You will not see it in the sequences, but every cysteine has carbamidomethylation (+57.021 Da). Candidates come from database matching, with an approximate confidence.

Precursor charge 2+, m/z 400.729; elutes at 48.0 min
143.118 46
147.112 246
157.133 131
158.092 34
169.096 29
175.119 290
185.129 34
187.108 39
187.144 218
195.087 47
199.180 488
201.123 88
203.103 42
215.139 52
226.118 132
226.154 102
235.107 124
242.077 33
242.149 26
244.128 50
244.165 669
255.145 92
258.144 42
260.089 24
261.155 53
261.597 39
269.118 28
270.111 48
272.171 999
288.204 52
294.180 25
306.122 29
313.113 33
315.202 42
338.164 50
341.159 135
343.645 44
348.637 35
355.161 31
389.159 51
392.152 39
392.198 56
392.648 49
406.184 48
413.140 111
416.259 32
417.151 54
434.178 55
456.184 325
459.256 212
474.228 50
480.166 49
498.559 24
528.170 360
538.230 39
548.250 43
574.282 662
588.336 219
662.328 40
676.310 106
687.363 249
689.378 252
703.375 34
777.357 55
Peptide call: LLDGSAPK [secure, 99%]
Mods: none
Molecular formula: C35H61N9O12
Share of listed intensity explained: 34%
Bond coverage: 6 of 7
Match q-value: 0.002
Order not shown by the fragments: G4-S5
Assigned peaks:
147.112,y1+
199.180,a2+
226.154,y2-H2O+
242.077,internal DGS-H2O
244.165,y2+
260.089,internal DGS
315.202,y3+
459.256,y5+
574.282,y6+
687.363,y7+

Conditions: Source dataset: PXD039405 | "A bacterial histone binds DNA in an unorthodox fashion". Experimental condition: organism: Bdellovibrio bacteriovorus; material: cells; extract: whole cell extract; method: Q Exactive, HCD, 120 min gradient. The digestion used trypsin. The peptide ions were fragmented by HCD.